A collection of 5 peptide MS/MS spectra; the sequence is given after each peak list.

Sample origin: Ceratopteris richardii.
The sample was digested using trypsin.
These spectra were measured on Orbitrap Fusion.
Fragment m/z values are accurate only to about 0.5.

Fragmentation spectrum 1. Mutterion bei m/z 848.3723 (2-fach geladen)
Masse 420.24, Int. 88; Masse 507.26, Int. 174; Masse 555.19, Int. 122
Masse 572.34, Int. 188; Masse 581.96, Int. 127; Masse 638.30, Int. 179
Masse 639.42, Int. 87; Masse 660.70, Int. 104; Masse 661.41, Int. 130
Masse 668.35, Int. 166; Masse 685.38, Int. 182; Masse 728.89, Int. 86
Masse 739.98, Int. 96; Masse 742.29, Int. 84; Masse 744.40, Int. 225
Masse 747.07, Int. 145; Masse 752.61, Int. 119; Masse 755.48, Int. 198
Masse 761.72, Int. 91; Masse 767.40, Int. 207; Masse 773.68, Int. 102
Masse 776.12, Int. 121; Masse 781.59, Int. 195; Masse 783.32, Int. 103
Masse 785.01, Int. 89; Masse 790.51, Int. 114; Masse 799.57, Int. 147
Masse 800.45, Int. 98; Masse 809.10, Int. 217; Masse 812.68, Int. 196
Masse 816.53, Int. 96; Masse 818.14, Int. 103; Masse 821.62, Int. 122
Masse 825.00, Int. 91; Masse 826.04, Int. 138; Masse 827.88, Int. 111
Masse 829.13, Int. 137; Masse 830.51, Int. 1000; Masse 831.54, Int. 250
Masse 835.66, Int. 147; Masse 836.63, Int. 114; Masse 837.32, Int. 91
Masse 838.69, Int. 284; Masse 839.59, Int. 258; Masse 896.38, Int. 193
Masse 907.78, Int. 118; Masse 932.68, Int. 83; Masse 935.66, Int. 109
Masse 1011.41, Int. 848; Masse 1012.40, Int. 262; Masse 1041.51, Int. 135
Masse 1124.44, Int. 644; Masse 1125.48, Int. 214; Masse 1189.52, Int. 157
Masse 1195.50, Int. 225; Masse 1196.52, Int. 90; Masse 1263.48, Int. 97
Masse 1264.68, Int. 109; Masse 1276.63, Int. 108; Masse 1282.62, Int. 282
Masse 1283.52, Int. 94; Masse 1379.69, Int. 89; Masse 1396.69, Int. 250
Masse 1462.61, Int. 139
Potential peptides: {"DALNSAIDEEMSADSK": 0.99}
Mods: none; Error: -0.3 ppm; Bonds covered: 12 of 15; Precursor neutral mass: 1694.730 Da
Ion assignments:
Masse 420.24, Int. 88 [y4]; Masse 507.26, Int. 174 [y5]; Masse 555.19, Int. 122 [b6-17]
Masse 572.34, Int. 188 [b6]; Masse 581.96, Int. 127 [unassigned]; Masse 638.30, Int. 179 [y6]
Masse 639.42, Int. 87 [y6 13C]; Masse 660.70, Int. 104 [unassigned]; Masse 661.41, Int. 130 [unassigned]
Masse 668.35, Int. 166 [b7-17]; Masse 685.38, Int. 182 [b7]; Masse 728.89, Int. 86 [unassigned]
Masse 739.98, Int. 96 [unassigned]; Masse 742.29, Int. 84 [unassigned]; Masse 744.40, Int. 225 [unassigned]
Masse 747.07, Int. 145 [unassigned]; Masse 752.61, Int. 119 [unassigned]; Masse 755.48, Int. 198 [y14^2]
Masse 761.72, Int. 91 [unassigned]; Masse 767.40, Int. 207 [y7]; Masse 773.68, Int. 102 [unassigned]
Masse 776.12, Int. 121 [unassigned]; Masse 781.59, Int. 195 [unassigned]; Masse 783.32, Int. 103 [b8-17]
Masse 785.01, Int. 89 [unassigned]; Masse 790.51, Int. 114 [unassigned]; Masse 799.57, Int. 147 [unassigned]
Masse 800.45, Int. 98 [unassigned]; Masse 809.10, Int. 217 [unassigned]; Masse 812.68, Int. 196 [unassigned]
Masse 816.53, Int. 96 [unassigned]; Masse 818.14, Int. 103 [unassigned]; Masse 821.62, Int. 122 [unassigned]
Masse 825.00, Int. 91 [unassigned]; Masse 826.04, Int. 138 [unassigned]; Masse 827.88, Int. 111 [unassigned]
Masse 829.13, Int. 137 [unassigned]; Masse 830.51, Int. 1000 [unassigned]; Masse 831.54, Int. 250 [unassigned]
Masse 835.66, Int. 147 [unassigned]; Masse 836.63, Int. 114 [unassigned]; Masse 837.32, Int. 91 [unassigned]
Masse 838.69, Int. 284 [unassigned]; Masse 839.59, Int. 258 [unassigned]; Masse 896.38, Int. 193 [y8]
Masse 907.78, Int. 118 [unassigned]; Masse 932.68, Int. 83 [unassigned]; Masse 935.66, Int. 109 [unassigned]
Masse 1011.41, Int. 848 [y9]; Masse 1012.40, Int. 262 [y9 13C]; Masse 1041.51, Int. 135 [b10-17]
Masse 1124.44, Int. 644 [y10]; Masse 1125.48, Int. 214 [y10 13C]; Masse 1189.52, Int. 157 [b11]
Masse 1195.50, Int. 225 [y11]; Masse 1196.52, Int. 90 [y11 13C]; Masse 1263.48, Int. 97 [unassigned]
Masse 1264.68, Int. 109 [unassigned]; Masse 1276.63, Int. 108 [b12]; Masse 1282.62, Int. 282 [y12]
Masse 1283.52, Int. 94 [y12 13C]; Masse 1379.69, Int. 89 [unassigned]; Masse 1396.69, Int. 250 [y13]
Masse 1462.61, Int. 139 [b14]

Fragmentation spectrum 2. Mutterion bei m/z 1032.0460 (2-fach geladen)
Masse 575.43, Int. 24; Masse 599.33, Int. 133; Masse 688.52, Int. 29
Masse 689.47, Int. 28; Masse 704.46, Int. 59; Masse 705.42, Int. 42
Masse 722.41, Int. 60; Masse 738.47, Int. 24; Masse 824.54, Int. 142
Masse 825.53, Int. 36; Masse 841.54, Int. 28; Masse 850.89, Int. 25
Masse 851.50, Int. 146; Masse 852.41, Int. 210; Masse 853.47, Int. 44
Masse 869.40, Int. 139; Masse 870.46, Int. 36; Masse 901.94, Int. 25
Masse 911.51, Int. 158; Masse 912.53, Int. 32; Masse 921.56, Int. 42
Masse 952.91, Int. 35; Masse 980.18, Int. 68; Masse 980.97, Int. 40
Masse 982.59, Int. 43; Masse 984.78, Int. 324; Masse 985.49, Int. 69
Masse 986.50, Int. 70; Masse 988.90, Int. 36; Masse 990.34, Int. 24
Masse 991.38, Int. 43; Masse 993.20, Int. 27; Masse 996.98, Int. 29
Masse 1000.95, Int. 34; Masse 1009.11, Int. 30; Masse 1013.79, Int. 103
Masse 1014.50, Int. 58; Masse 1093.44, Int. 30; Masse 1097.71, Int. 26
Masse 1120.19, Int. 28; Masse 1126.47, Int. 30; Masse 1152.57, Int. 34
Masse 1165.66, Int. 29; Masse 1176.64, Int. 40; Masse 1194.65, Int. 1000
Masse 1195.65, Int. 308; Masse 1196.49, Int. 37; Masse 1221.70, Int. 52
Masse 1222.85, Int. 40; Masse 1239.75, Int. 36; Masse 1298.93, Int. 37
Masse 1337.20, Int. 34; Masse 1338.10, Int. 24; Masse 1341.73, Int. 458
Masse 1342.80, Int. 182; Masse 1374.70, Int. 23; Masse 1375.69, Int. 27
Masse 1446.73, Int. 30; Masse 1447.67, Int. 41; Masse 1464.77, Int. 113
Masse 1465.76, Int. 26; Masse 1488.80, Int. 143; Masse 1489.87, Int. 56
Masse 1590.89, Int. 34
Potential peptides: {"LFVNTFFPADSPGAPELIK": 0.99}
Mods: none; Error: -0.0 ppm; Bonds covered: 8 of 18; Precursor neutral mass: 2062.077 Da
Ion assignments:
Masse 575.43, Int. 24 [b5]; Masse 599.33, Int. 133 [y5]; Masse 688.52, Int. 29 [unassigned]
Masse 689.47, Int. 28 [unassigned]; Masse 704.46, Int. 59 [b6-18]; Masse 705.42, Int. 42 [unassigned]
Masse 722.41, Int. 60 [b6]; Masse 738.47, Int. 24 [unassigned]; Masse 824.54, Int. 142 [y8]
Masse 825.53, Int. 36 [y8 13C]; Masse 841.54, Int. 28 [a7]; Masse 850.89, Int. 25 [unassigned]
Masse 851.50, Int. 146 [b7-18]; Masse 852.41, Int. 210 [b7-17]; Masse 853.47, Int. 44 [b7-17 13C]
Masse 869.40, Int. 139 [b7]; Masse 870.46, Int. 36 [b7 13C]; Masse 901.94, Int. 25 [y17^2]
Masse 911.51, Int. 158 [y9]; Masse 912.53, Int. 32 [y9 13C]; Masse 921.56, Int. 42 [unassigned]
Masse 952.91, Int. 35 [unassigned]; Masse 980.18, Int. 68 [unassigned]; Masse 980.97, Int. 40 [unassigned]
Masse 982.59, Int. 43 [unassigned]; Masse 984.78, Int. 324 [unassigned]; Masse 985.49, Int. 69 [unassigned]
Masse 986.50, Int. 70 [unassigned]; Masse 988.90, Int. 36 [unassigned]; Masse 990.34, Int. 24 [unassigned]
Masse 991.38, Int. 43 [unassigned]; Masse 993.20, Int. 27 [unassigned]; Masse 996.98, Int. 29 [unassigned]
Masse 1000.95, Int. 34 [unassigned]; Masse 1009.11, Int. 30 [unassigned]; Masse 1013.79, Int. 103 [unassigned]
Masse 1014.50, Int. 58 [unassigned]; Masse 1093.44, Int. 30 [unassigned]; Masse 1097.71, Int. 26 [y11]
Masse 1120.19, Int. 28 [unassigned]; Masse 1126.47, Int. 30 [unassigned]; Masse 1152.57, Int. 34 [b10]
Masse 1165.66, Int. 29 [unassigned]; Masse 1176.64, Int. 40 [y12-18]; Masse 1194.65, Int. 1000 [y12]
Masse 1195.65, Int. 308 [y12 13C]; Masse 1196.49, Int. 37 [unassigned]; Masse 1221.70, Int. 52 [b11-18]
Masse 1222.85, Int. 40 [b11-18 13C]; Masse 1239.75, Int. 36 [b11]; Masse 1298.93, Int. 37 [unassigned]
Masse 1337.20, Int. 34 [unassigned]; Masse 1338.10, Int. 24 [unassigned]; Masse 1341.73, Int. 458 [y13]
Masse 1342.80, Int. 182 [y13 13C]; Masse 1374.70, Int. 23 [unassigned]; Masse 1375.69, Int. 27 [b13-18]
Masse 1446.73, Int. 30 [b14-18]; Masse 1447.67, Int. 41 [b14-17]; Masse 1464.77, Int. 113 [b14]
Masse 1465.76, Int. 26 [b14 13C]; Masse 1488.80, Int. 143 [y14]; Masse 1489.87, Int. 56 [y14 13C]
Masse 1590.89, Int. 34 [unassigned]

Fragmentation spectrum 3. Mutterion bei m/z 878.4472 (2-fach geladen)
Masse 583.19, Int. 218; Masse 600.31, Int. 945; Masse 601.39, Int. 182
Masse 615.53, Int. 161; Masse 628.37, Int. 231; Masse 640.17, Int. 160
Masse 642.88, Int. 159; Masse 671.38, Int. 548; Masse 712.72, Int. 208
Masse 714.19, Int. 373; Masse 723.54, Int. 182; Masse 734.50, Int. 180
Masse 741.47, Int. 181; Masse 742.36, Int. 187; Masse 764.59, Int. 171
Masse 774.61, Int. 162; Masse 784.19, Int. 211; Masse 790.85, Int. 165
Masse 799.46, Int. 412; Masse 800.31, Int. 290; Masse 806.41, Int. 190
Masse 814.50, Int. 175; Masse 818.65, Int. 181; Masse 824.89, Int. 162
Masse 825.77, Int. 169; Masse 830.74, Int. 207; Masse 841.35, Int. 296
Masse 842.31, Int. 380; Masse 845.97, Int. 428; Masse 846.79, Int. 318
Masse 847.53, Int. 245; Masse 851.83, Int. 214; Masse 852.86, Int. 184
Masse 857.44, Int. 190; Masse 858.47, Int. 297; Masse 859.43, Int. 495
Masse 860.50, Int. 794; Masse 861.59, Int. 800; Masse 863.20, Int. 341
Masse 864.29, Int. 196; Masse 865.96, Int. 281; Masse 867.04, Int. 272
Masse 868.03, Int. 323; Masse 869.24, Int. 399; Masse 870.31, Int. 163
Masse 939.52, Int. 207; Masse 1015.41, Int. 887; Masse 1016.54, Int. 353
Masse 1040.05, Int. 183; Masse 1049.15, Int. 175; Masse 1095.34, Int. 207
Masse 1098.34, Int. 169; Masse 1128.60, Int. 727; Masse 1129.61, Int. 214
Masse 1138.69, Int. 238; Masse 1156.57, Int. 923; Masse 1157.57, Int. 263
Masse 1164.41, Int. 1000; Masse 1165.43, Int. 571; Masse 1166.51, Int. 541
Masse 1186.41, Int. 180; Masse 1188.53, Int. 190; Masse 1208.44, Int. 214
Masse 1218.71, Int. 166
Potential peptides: {"ASEGGLIISEGAAPAAEGR": 0.90}
Mods: none; Error: -0.0 ppm; Bonds covered: 6 of 18; Precursor neutral mass: 1754.880 Da
Ion assignments:
Masse 583.19, Int. 218 [unassigned]; Masse 600.31, Int. 945 [y6]; Masse 601.39, Int. 182 [y6 13C]
Masse 615.53, Int. 161 [unassigned]; Masse 628.37, Int. 231 [b7]; Masse 640.17, Int. 160 [unassigned]
Masse 642.88, Int. 159 [unassigned]; Masse 671.38, Int. 548 [y7]; Masse 712.72, Int. 208 [unassigned]
Masse 714.19, Int. 373 [unassigned]; Masse 723.54, Int. 182 [unassigned]; Masse 734.50, Int. 180 [unassigned]
Masse 741.47, Int. 181 [b8]; Masse 742.36, Int. 187 [y8]; Masse 764.59, Int. 171 [unassigned]
Masse 774.61, Int. 162 [unassigned]; Masse 784.19, Int. 211 [unassigned]; Masse 790.85, Int. 165 [unassigned]
Masse 799.46, Int. 412 [y9]; Masse 800.31, Int. 290 [unassigned]; Masse 806.41, Int. 190 [unassigned]
Masse 814.50, Int. 175 [unassigned]; Masse 818.65, Int. 181 [unassigned]; Masse 824.89, Int. 162 [unassigned]
Masse 825.77, Int. 169 [unassigned]; Masse 830.74, Int. 207 [unassigned]; Masse 841.35, Int. 296 [unassigned]
Masse 842.31, Int. 380 [unassigned]; Masse 845.97, Int. 428 [unassigned]; Masse 846.79, Int. 318 [unassigned]
Masse 847.53, Int. 245 [unassigned]; Masse 851.83, Int. 214 [unassigned]; Masse 852.86, Int. 184 [unassigned]
Masse 857.44, Int. 190 [unassigned]; Masse 858.47, Int. 297 [unassigned]; Masse 859.43, Int. 495 [unassigned]
Masse 860.50, Int. 794 [unassigned]; Masse 861.59, Int. 800 [unassigned]; Masse 863.20, Int. 341 [unassigned]
Masse 864.29, Int. 196 [unassigned]; Masse 865.96, Int. 281 [unassigned]; Masse 867.04, Int. 272 [unassigned]
Masse 868.03, Int. 323 [unassigned]; Masse 869.24, Int. 399 [precursor-18^2]; Masse 870.31, Int. 163 [unassigned]
Masse 939.52, Int. 207 [b10-18]; Masse 1015.41, Int. 887 [y11]; Masse 1016.54, Int. 353 [y11 13C]
Masse 1040.05, Int. 183 [unassigned]; Masse 1049.15, Int. 175 [unassigned]; Masse 1095.34, Int. 207 [unassigned]
Masse 1098.34, Int. 169 [unassigned]; Masse 1128.60, Int. 727 [y12]; Masse 1129.61, Int. 214 [y12 13C]
Masse 1138.69, Int. 238 [unassigned]; Masse 1156.57, Int. 923 [b13]; Masse 1157.57, Int. 263 [b13 13C]
Masse 1164.41, Int. 1000 [unassigned]; Masse 1165.43, Int. 571 [unassigned]; Masse 1166.51, Int. 541 [unassigned]
Masse 1186.41, Int. 180 [unassigned]; Masse 1188.53, Int. 190 [unassigned]; Masse 1208.44, Int. 214 [unassigned]
Masse 1218.71, Int. 166 [unassigned]

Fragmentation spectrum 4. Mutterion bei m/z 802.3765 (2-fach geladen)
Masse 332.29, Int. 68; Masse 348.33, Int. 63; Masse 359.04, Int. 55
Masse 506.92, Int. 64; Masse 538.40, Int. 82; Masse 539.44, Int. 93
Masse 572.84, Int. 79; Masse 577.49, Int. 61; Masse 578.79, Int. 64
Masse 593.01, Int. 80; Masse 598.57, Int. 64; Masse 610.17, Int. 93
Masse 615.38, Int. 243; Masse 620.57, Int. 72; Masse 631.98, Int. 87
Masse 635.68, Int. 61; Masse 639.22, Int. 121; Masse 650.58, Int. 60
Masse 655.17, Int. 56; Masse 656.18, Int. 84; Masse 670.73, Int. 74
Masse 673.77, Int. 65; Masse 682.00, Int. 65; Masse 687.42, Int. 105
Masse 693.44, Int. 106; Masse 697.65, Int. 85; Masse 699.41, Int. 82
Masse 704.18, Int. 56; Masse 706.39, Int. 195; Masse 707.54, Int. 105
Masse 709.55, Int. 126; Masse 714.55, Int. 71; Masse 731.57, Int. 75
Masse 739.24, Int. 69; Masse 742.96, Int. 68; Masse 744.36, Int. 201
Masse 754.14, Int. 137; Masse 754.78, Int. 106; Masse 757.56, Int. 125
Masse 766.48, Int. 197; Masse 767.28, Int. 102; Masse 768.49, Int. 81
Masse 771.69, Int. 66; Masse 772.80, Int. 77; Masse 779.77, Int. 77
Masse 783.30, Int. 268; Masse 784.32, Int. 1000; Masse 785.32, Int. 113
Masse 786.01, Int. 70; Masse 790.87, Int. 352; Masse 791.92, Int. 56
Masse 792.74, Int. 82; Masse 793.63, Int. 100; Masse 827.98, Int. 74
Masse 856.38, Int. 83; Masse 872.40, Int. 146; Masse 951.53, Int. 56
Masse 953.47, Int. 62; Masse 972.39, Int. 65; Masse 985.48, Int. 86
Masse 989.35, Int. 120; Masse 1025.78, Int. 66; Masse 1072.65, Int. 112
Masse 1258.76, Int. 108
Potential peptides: {"ESEDASLQEPSVNAK": 0.99}
Mods: none; Error: +0.7 ppm; Bonds covered: 7 of 14; Precursor neutral mass: 1602.738 Da
Ion assignments:
Masse 332.29, Int. 68 [y3]; Masse 348.33, Int. 63 [unassigned]; Masse 359.04, Int. 55 [unassigned]
Masse 506.92, Int. 64 [unassigned]; Masse 538.40, Int. 82 [unassigned]; Masse 539.44, Int. 93 [unassigned]
Masse 572.84, Int. 79 [unassigned]; Masse 577.49, Int. 61 [unassigned]; Masse 578.79, Int. 64 [unassigned]
Masse 593.01, Int. 80 [unassigned]; Masse 598.57, Int. 64 [unassigned]; Masse 610.17, Int. 93 [unassigned]
Masse 615.38, Int. 243 [y6]; Masse 620.57, Int. 72 [unassigned]; Masse 631.98, Int. 87 [unassigned]
Masse 635.68, Int. 61 [unassigned]; Masse 639.22, Int. 121 [unassigned]; Masse 650.58, Int. 60 [unassigned]
Masse 655.17, Int. 56 [unassigned]; Masse 656.18, Int. 84 [unassigned]; Masse 670.73, Int. 74 [unassigned]
Masse 673.77, Int. 65 [unassigned]; Masse 682.00, Int. 65 [unassigned]; Masse 687.42, Int. 105 [unassigned]
Masse 693.44, Int. 106 [unassigned]; Masse 697.65, Int. 85 [unassigned]; Masse 699.41, Int. 82 [unassigned]
Masse 704.18, Int. 56 [unassigned]; Masse 706.39, Int. 195 [unassigned]; Masse 707.54, Int. 105 [unassigned]
Masse 709.55, Int. 126 [unassigned]; Masse 714.55, Int. 71 [unassigned]; Masse 731.57, Int. 75 [unassigned]
Masse 739.24, Int. 69 [unassigned]; Masse 742.96, Int. 68 [unassigned]; Masse 744.36, Int. 201 [y7]
Masse 754.14, Int. 137 [unassigned]; Masse 754.78, Int. 106 [unassigned]; Masse 757.56, Int. 125 [unassigned]
Masse 766.48, Int. 197 [unassigned]; Masse 767.28, Int. 102 [unassigned]; Masse 768.49, Int. 81 [unassigned]
Masse 771.69, Int. 66 [unassigned]; Masse 772.80, Int. 77 [unassigned]; Masse 779.77, Int. 77 [unassigned]
Masse 783.30, Int. 268 [unassigned]; Masse 784.32, Int. 1000 [unassigned]; Masse 785.32, Int. 113 [unassigned]
Masse 786.01, Int. 70 [unassigned]; Masse 790.87, Int. 352 [unassigned]; Masse 791.92, Int. 56 [unassigned]
Masse 792.74, Int. 82 [unassigned]; Masse 793.63, Int. 100 [precursor-18^2]; Masse 827.98, Int. 74 [unassigned]
Masse 856.38, Int. 83 [unassigned]; Masse 872.40, Int. 146 [y8]; Masse 951.53, Int. 56 [unassigned]
Masse 953.47, Int. 62 [unassigned]; Masse 972.39, Int. 65 [b9-17]; Masse 985.48, Int. 86 [y9]
Masse 989.35, Int. 120 [b9]; Masse 1025.78, Int. 66 [unassigned]; Masse 1072.65, Int. 112 [y10]
Masse 1258.76, Int. 108 [y12]

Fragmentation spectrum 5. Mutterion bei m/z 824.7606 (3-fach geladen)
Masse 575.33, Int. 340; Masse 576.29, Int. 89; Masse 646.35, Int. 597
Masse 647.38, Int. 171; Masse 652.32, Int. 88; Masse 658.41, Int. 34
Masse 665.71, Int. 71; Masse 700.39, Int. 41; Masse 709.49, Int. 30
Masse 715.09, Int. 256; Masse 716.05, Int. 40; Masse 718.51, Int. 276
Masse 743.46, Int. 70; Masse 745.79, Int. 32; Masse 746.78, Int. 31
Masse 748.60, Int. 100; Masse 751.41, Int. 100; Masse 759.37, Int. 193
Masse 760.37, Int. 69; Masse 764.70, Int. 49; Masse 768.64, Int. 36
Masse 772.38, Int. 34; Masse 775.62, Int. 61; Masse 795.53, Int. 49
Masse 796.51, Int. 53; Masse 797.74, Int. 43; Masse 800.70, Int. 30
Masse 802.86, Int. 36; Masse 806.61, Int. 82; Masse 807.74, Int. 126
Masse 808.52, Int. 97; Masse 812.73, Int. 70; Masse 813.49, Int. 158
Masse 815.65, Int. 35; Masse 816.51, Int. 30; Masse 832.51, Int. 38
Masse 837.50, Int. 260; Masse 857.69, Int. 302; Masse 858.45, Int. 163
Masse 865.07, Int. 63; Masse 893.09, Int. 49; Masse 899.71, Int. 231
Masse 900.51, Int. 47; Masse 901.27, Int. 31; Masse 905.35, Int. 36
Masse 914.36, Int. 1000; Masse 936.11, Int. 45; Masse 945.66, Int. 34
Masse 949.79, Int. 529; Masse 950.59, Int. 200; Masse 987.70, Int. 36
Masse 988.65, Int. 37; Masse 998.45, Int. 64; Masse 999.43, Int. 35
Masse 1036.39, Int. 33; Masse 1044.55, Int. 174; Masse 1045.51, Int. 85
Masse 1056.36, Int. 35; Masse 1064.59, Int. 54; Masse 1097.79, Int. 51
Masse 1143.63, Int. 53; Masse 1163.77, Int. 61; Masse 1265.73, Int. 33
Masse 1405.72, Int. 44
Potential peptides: {"IERPLYEIEWVGEVLAPDSEK": 0.99}
Mods: none; Error: +0.6 ppm; Bonds covered: 8 of 20; Precursor neutral mass: 2471.260 Da
Ion assignments:
Masse 575.33, Int. 340 [y5]; Masse 576.29, Int. 89 [y5 13C]; Masse 646.35, Int. 597 [y6]
Masse 647.38, Int. 171 [y6 13C]; Masse 652.32, Int. 88 [unassigned]; Masse 658.41, Int. 34 [unassigned]
Masse 665.71, Int. 71 [unassigned]; Masse 700.39, Int. 41 [unassigned]; Masse 709.49, Int. 30 [unassigned]
Masse 715.09, Int. 256 [b11^2]; Masse 716.05, Int. 40 [unassigned]; Masse 718.51, Int. 276 [unassigned]
Masse 743.46, Int. 70 [b12^2]; Masse 745.79, Int. 32 [unassigned]; Masse 746.78, Int. 31 [unassigned]
Masse 748.60, Int. 100 [unassigned]; Masse 751.41, Int. 100 [unassigned]; Masse 759.37, Int. 193 [y7]
Masse 760.37, Int. 69 [y7 13C]; Masse 764.70, Int. 49 [unassigned]; Masse 768.64, Int. 36 [unassigned]
Masse 772.38, Int. 34 [b6]; Masse 775.62, Int. 61 [unassigned]; Masse 795.53, Int. 49 [unassigned]
Masse 796.51, Int. 53 [unassigned]; Masse 797.74, Int. 43 [unassigned]; Masse 800.70, Int. 30 [unassigned]
Masse 802.86, Int. 36 [unassigned]; Masse 806.61, Int. 82 [unassigned]; Masse 807.74, Int. 126 [b13^2]
Masse 808.52, Int. 97 [unassigned]; Masse 812.73, Int. 70 [unassigned]; Masse 813.49, Int. 158 [unassigned]
Masse 815.65, Int. 35 [unassigned]; Masse 816.51, Int. 30 [unassigned]; Masse 832.51, Int. 38 [unassigned]
Masse 837.50, Int. 260 [unassigned]; Masse 857.69, Int. 302 [b14^2]; Masse 858.45, Int. 163 [y8]
Masse 865.07, Int. 63 [unassigned]; Masse 893.09, Int. 49 [unassigned]; Masse 899.71, Int. 231 [unassigned]
Masse 900.51, Int. 47 [unassigned]; Masse 901.27, Int. 31 [unassigned]; Masse 905.35, Int. 36 [unassigned]
Masse 914.36, Int. 1000 [b15^2]; Masse 936.11, Int. 45 [unassigned]; Masse 945.66, Int. 34 [unassigned]
Masse 949.79, Int. 529 [b16^2]; Masse 950.59, Int. 200 [unassigned]; Masse 987.70, Int. 36 [unassigned]
Masse 988.65, Int. 37 [unassigned]; Masse 998.45, Int. 64 [unassigned]; Masse 999.43, Int. 35 [unassigned]
Masse 1036.39, Int. 33 [unassigned]; Masse 1044.55, Int. 174 [y10]; Masse 1045.51, Int. 85 [y10 13C]
Masse 1056.36, Int. 35 [unassigned]; Masse 1064.59, Int. 54 [unassigned]; Masse 1097.79, Int. 51 [unassigned]
Masse 1143.63, Int. 53 [unassigned]; Masse 1163.77, Int. 61 [b20^2]; Masse 1265.73, Int. 33 [unassigned]
Masse 1405.72, Int. 44 [unassigned]